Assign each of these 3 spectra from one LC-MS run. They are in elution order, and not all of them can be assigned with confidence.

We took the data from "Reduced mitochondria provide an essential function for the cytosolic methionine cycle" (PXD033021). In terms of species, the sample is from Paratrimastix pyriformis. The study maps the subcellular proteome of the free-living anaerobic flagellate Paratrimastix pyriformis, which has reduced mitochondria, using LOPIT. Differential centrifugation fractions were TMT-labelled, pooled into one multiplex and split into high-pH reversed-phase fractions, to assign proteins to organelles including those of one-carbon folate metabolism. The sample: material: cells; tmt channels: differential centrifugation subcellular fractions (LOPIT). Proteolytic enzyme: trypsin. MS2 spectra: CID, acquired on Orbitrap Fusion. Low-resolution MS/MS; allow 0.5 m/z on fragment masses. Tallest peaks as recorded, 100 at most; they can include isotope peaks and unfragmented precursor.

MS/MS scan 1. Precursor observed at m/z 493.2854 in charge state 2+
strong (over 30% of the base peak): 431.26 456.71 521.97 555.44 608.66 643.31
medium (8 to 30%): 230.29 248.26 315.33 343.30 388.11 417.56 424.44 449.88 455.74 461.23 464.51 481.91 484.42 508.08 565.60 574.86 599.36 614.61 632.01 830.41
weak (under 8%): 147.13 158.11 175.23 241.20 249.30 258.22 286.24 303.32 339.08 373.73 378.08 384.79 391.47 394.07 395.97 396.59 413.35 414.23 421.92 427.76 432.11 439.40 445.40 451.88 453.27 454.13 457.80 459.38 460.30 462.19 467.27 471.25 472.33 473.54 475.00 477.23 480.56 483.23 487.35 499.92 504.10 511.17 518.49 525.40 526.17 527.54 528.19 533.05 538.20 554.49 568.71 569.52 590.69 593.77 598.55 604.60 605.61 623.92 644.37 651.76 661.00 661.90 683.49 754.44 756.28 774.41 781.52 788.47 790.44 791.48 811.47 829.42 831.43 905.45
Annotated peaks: 175.23 [y1]; 303.32 [y3]; 315.33 [a1]; 343.30 [b1]; 431.26 [y4]; 432.11 [y4 isotope]; 484.42 [precursor-H2O²⁺]; 555.44 [b3]; 643.31 [y6]; 644.37 [y6 isotope]; 683.49 [b4]; 754.44 [b5]; 811.47 [b6]
Sequences that fit: {"(tmt)-LPDQAGR": "25%", "anything else": "75%"}
Observed mass: 984.556 Da

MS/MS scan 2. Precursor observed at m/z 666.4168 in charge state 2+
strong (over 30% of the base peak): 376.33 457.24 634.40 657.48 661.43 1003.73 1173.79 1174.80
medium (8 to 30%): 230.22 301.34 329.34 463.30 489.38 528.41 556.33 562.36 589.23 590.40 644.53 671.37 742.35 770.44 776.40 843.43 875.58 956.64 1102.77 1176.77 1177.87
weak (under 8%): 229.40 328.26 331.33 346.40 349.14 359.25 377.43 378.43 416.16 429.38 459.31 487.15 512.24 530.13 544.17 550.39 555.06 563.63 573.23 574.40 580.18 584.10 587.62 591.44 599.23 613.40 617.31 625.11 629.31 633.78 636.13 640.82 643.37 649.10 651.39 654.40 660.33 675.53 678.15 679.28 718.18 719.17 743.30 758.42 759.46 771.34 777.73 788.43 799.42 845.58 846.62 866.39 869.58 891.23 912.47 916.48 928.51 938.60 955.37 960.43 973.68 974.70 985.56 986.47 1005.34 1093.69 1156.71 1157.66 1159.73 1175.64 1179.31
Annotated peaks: 331.33 [a1]; 376.33 [y1]; 377.43 [y1 isotope]; 416.16 [b2]; 459.31 [a3]; 463.30 [y2]; 562.36 [y3]; 675.53 [y4]; 770.44 [b6]; 771.34 [b6 isotope]; 845.58 [y6]; 846.62 [y6 isotope]; 869.58 [b7]; 938.60 [b8-H2O]; 956.64 [b8]; 973.68 [y8]
Sequences that fit: {"(tmt)-EGAGLIVSK(tmt)": "95%"}
Mods: a TMT 6/10/11-plex tag on the N-terminus and a TMT 6/10/11-plex tag on K9; Calculated monoisotopic mass: 1330.8226 Da; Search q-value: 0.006; Observed mass: 1330.819 Da

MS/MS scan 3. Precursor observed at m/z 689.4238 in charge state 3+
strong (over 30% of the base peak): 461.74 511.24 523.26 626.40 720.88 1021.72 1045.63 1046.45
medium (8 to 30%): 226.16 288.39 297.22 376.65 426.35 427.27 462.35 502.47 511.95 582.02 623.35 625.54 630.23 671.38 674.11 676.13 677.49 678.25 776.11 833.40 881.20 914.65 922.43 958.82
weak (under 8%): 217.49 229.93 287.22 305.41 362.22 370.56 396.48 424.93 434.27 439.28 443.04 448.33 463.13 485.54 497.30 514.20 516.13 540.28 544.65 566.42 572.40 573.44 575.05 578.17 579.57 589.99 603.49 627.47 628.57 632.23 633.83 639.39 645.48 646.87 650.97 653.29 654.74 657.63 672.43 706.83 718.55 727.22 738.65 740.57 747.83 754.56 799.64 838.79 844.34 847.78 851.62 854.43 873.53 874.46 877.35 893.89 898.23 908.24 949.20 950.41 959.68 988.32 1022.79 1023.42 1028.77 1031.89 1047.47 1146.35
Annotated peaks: 288.39 [y2]; 426.35 [b6²⁺]; 461.74 [b7²⁺]; 502.47 [y4 or b8-H2O²⁺]; 511.24 [b8²⁺]; 523.26 [y9²⁺]; 626.40 [b4]; 627.47 [b4 isotope]; 720.88 [y13²⁺]; 833.40 [b14²⁺ or b6-H2O]; 851.62 [b6]; 881.20 [b15-H2O²⁺]; 922.43 [b7]; 1021.72 [b8]; 1022.79 [b8 isotope]; 1045.63 [y9]; 1046.45 [y9 isotope]
Sequences that fit: {"(tmt)-LVAIPQAVPAFVETLLR": "90%"}
Mods: a TMT 6/10/11-plex tag on the N-terminus; Calculated monoisotopic mass: 2065.2502 Da; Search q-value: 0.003; Observed mass: 2065.250 Da